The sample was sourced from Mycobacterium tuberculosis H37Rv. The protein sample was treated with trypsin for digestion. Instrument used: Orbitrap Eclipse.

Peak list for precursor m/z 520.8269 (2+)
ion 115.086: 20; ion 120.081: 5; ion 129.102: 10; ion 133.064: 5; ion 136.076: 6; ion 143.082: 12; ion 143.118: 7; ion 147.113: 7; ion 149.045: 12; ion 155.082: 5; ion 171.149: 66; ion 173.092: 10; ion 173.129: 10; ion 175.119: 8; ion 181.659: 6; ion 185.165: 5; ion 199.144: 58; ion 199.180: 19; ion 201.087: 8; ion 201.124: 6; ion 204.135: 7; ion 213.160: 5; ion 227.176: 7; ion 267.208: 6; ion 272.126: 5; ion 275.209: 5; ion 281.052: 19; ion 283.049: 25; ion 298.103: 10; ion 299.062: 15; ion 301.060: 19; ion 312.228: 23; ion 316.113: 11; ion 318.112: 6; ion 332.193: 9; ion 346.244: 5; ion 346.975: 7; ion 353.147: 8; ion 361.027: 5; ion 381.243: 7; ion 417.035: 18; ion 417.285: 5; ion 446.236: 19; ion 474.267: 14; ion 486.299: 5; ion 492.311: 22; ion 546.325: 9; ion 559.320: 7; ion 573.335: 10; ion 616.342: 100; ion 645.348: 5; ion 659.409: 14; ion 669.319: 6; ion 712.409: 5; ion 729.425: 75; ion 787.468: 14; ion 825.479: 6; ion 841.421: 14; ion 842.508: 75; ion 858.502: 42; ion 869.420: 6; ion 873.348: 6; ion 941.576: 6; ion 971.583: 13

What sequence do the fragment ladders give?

Precursor: m/z 520.8269; charge: 2+; neutral mass: 1039.639 Da.

y series from the C-terminal end, starting value H2O + H+ (19.018):
y1 147.113: +128.095 = K
y2 204.135: +57.022 = G
y 332.193: +128.058 = a gap consistent with Q, or A + G
y 446.236: +114.043 = N
y 559.320: +113.084 = L/I
y 616.342: +57.022 = G
y 729.425: +113.083 = L/I
y 842.508: +113.083 = L/I
y 941.576: +99.068 = V
From the final y ion to the full peptide (MH+): 99.07 = V

b ions in order from the N-terminus, measured from a proton (1.007):
b2 199.144: +198.137 = possibly V + V
b3 312.228: +113.084 = L/I

The steps fix VVLLGLN<128.058>GK, where a mass stands for residues that they leave open. Each L may be isoleucine.

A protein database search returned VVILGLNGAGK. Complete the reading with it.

GA accounts for the 128.058 gap (calc. 128.059).
Whole peptide: calculated 1039.639 Da, measured 1039.639.

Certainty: 0.99
Fragment annotation: [(129.102, "y1-18"), (147.113, "y1"), (171.149, "a2"), (185.165, "int VI-28"), (199.144, "b2"), (199.180, "int IL-28"), (204.135, "y2"), (213.160, "int VI"), (227.176, "int IL"), (312.228, "b3"), (332.193, "y4"), (446.236, "y5"), (559.320, "y6"), (616.342, "y7"), (729.425, "y8"), (825.479, "y9-17"), (842.508, "y9"), (941.576, "y10")]
Further peaks fit a co-eluting peptide: AAEADMIAQIEAAKK [z=3] - b2 143.082, b3 272.126, y2 275.209, y3 346.244, y4 417.285, y5 546.325, y6 659.409, y7 787.468, y8 858.502, y9 971.583